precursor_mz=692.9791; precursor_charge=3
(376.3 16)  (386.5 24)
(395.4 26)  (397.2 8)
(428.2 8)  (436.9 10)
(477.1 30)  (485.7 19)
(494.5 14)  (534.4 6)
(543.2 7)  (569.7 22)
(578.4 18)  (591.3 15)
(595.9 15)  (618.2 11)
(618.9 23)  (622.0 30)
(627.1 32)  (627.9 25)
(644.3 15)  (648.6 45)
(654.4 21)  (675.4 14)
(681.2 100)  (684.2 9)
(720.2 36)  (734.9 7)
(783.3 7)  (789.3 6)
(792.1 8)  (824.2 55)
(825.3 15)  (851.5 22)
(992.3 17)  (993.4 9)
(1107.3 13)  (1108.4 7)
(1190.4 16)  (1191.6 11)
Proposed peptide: [+229.1629]-S[+79.9663]PQSDPADT[+79.9663]PTNTK[+229.1629]
Confidence: 85%
Other contenders: [+229.1629]-SPQS[+79.9663]DPADT[+79.9663]PTNTK[+229.1629], probability 15%
Modified residues: a TMT 6/10/11-plex tag on the N-terminus, phosphorylation on S1, phosphorylation on T9 and a TMT 6/10/11-plex tag on K14
Formula: C75[13C]8H137N19[15N]2O36P2
Calculated mass: 2075.9219 Da
Explained intensity: 71%
Bonds covered: 9 of 13
Residues whose order the peaks leave open: P2-Q3, S4-D5, P6-A7, P10-T11
Ions assigned, assuming the first: 681.2 -> a4, 824.2 -> b5, 627.1 -> y9 2+, 622.0 -> b3, 477.1 -> y2, 395.4 -> y5 2+, 569.7 -> y8-H2O 2+, 851.5 -> b13 2+, 485.7 -> y6 2+, 578.4 -> y9-H3PO4 2+ or y8 2+, 992.3 -> b7, 1190.4 -> b9-H3PO4, 376.3 -> y1, 595.9 -> b9-H3PO4 2+, 591.3 -> y3, 644.3 -> b10-H3PO4 2+, 825.3 -> b5 iso1, 1107.3 -> b8, 618.2 -> y9-H2O 2+, 1191.6 -> b9-H3PO4 iso1, 436.9 -> y6-H3PO4 2+, 993.4 -> b7 iso1, 397.2 -> b1, 1108.4 -> b8 iso1, 543.2 -> y7 2+, 734.9 -> b11-H2O 2+, 783.3 -> y12-H2O 2+, 534.4 -> y7-H2O 2+, 789.3 -> y5

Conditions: The analysed material came from Homo sapiens. Sample conditions: strain: HEK293T; material: cells; extract: phosphopeptide enrichment (Fe-NTA); fraction: 1. Enzyme: trypsin. Which instrument and fragmentation? Orbitrap Fusion Lumos and CID. Expect fragment mass errors of up to 0.5 m/z.